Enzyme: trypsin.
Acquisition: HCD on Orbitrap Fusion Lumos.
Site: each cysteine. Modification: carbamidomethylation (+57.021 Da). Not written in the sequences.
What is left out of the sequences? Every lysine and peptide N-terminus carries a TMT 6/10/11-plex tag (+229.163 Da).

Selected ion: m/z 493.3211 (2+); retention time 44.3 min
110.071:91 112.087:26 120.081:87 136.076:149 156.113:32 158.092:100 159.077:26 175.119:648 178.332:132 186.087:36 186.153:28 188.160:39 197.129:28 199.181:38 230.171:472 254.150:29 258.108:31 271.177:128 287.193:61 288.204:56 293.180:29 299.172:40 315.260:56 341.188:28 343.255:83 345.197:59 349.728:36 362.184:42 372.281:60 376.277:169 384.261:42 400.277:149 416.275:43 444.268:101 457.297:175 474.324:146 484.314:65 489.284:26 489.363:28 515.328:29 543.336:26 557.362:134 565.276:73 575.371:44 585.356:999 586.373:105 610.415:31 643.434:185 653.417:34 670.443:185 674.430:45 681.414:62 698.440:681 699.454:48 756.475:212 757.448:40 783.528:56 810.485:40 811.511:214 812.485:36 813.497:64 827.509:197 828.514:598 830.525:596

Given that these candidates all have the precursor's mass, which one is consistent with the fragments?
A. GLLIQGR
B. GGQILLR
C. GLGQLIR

Answer: C, GLGQLIR.

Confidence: secure, 98%
Peak labels:
b4	585.356
b5	698.440
y1	175.119
whole tag	230.171
a5	670.443
b3	457.297
b2	400.277
a4	557.362
y2-NH3	271.177
y5	586.373
y1-NH3	158.092
precursor-H2O++	484.314
b5-NH3	681.414
b1	287.193
a2	372.281
y2	288.204
y6	699.454
y3-NH3	384.261
int LGQ	299.172
int GQ	186.087
imm(R-NH3)	112.087